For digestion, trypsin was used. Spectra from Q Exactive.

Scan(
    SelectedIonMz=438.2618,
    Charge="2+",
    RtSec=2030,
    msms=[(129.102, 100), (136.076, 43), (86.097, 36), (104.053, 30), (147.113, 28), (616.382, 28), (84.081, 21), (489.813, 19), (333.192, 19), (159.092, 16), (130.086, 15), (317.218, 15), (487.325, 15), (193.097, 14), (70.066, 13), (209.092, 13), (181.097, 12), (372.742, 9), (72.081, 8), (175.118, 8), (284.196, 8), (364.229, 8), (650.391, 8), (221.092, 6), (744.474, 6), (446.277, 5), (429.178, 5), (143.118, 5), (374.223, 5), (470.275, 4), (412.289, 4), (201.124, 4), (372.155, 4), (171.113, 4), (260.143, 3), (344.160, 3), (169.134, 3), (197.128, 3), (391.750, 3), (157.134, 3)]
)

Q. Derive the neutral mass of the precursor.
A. 874.509 Da, where the mass equals 2 times (m/z − 1.00728).

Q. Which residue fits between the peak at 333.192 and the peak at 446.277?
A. The two peaks differ by 113.085; this matches leucine or isoleucine (L/I), residue mass 113.084.

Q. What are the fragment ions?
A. 84.081 imm K-NH3, 86.097 imm L/I, 104.053 imm M, 129.102 y1-H2O+, 130.086 y1-NH3+, 147.113 y1+, 159.092 imm W, 260.143 b2+, 284.196 int GLL, 333.192 y2+, 364.229 y6-NH3++, 372.742 y6++, 412.289 int KGLL, 446.277 y3+, 470.275 int GLLW, 616.382 y5+, 744.474 y6+

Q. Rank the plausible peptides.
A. {"MKGLLWK": "99%"}